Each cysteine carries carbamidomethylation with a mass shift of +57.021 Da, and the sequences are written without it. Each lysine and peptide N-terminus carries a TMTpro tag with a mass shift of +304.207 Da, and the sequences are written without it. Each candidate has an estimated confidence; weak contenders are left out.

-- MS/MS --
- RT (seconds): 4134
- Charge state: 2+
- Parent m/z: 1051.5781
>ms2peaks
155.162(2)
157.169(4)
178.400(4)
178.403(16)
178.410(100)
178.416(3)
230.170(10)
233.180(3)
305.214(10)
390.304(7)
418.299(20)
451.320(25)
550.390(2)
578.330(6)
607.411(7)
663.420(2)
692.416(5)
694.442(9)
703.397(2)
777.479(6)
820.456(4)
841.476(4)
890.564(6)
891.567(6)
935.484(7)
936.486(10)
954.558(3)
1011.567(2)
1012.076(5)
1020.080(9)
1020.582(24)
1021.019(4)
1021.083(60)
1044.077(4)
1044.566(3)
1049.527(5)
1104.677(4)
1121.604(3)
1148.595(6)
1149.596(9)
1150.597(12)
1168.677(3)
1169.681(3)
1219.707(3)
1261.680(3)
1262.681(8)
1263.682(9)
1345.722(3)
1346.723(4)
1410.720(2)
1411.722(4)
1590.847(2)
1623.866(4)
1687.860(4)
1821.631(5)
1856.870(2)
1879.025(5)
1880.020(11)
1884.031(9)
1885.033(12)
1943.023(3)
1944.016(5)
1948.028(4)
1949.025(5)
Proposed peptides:
  ICLEDNVLM[Oxidation]SGVK	0.99
Modifications: oxidation on M9
Chemical formula: C78[13C]14H158N18[15N]4O28S2
Calculated monoisotopic mass: 2101.1408 Da
Matched intensity: 25%
Bonds covered: 11 of 12
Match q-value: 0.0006
Protein match: Protein FAM3C (FAM3C, Q92520)
Location: 85-97
Taxon: Homo sapiens
Measured neutral mass: 2101.142 Da
Order not shown by the fragments: L3-E4
Peaks accounted for: 451.320 = y1; 418.299 = b1; 305.214 = intact tag; 694.442 = y4; 607.411 = y3; 935.484 = b5; 390.304 = a1; 891.567 = y6-CH4SO isotope; 890.564 = y6-CH4SO; 777.479 = y5-CH4SO; 578.330 = b2; 1148.595 = b7; 1049.527 = b6; 820.456 = b4; 841.476 = y5; 1261.680 = b8; 954.558 = y6; 663.420 = a3; 550.390 = y2

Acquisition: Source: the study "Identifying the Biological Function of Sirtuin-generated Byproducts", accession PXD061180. Sample from Homo sapiens. Protease for the digest: trypsin. Peptides were fragmented with HCD and the spectra were recorded on Orbitrap Fusion Lumos.